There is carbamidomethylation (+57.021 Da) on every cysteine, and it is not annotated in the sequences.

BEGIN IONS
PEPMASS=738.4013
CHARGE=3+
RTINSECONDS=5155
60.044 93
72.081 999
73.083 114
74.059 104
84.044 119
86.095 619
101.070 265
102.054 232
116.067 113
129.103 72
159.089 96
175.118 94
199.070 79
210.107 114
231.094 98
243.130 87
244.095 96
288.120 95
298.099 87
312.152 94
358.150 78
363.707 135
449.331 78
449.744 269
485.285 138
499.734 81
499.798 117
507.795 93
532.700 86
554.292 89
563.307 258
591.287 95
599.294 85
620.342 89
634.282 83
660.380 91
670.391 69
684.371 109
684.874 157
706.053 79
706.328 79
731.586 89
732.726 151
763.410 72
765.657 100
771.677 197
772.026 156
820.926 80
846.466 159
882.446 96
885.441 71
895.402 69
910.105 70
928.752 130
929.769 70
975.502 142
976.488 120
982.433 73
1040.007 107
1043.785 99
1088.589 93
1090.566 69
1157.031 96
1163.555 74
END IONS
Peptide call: AHAVHPITAVQLEWSLWVR
Confidence: 90%
Also possible: none found
Elemental formula: C104H157N29O25; Monoisotopic mass: 2212.1905 Da; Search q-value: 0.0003; Neutral mass: 2212.182 Da; Stretches of unproven order: A1-I7, T8-A9, V10-Q11, L16-V18
Interpreted peaks:
60.044	imm S
72.081	imm V
73.083	imm V M+1
74.059	imm T
84.044	imm E-H2O
86.095	imm L/I
101.070	imm Q
102.054	imm E
159.089	imm W
175.118	y1
363.707	b7(2+)
449.744	b9(2+)
563.307	b11(2+)
660.380	y5
684.371	b13(2+)
684.874	y11-H2O(2+)
732.726	prec-NH3(3+)
820.926	b15(2+)
846.466	y6
975.502	y7
1088.589	y8

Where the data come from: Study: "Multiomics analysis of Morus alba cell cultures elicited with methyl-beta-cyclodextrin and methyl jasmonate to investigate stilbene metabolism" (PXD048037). Sample origin: Morus alba. The peptides come from proteins digested with trypsin. Instrument used: 6550 iFunnel Q-TOF LC/MS. Fragmentation used: CID.